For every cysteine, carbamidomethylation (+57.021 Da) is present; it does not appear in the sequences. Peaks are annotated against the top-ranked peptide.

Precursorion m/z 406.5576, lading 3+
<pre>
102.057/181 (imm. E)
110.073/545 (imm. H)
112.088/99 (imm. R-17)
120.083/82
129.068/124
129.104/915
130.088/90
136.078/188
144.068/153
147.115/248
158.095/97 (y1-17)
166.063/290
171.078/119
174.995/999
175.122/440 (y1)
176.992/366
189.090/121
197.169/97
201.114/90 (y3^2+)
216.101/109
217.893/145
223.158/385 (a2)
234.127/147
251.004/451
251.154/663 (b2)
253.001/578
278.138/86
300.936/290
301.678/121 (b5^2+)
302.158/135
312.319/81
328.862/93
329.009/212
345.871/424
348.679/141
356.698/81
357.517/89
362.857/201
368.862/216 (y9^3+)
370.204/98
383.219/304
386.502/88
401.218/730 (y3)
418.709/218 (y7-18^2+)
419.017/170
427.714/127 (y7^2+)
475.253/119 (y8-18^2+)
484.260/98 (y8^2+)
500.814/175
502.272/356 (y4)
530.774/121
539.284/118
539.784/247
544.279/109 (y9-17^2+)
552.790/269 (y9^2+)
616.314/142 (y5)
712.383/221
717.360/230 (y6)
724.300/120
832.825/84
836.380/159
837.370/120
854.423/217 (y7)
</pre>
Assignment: IHIHTNTPER [confident]
Mods: none; Precursor mass error: +16.2 ppm; Explained intensity: 38%; Backbone bonds with an ion: 8 of 9; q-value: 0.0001; Protein match: Fatty acid-binding protein DegV (BTBSAS_20165, A0A1D2LSL7); Protein positions: 276-285; Organism: Brochothrix thermosphacta; Order not fixed by the main ion series: P8-E9

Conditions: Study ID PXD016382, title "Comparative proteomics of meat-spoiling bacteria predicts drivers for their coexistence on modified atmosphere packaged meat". The sample: material: bacterial cells; medium: meat simulation medium; time: exponential growth phase. The protease here was trypsin. MS2 spectra: HCD, acquired on Q Exactive HF-X.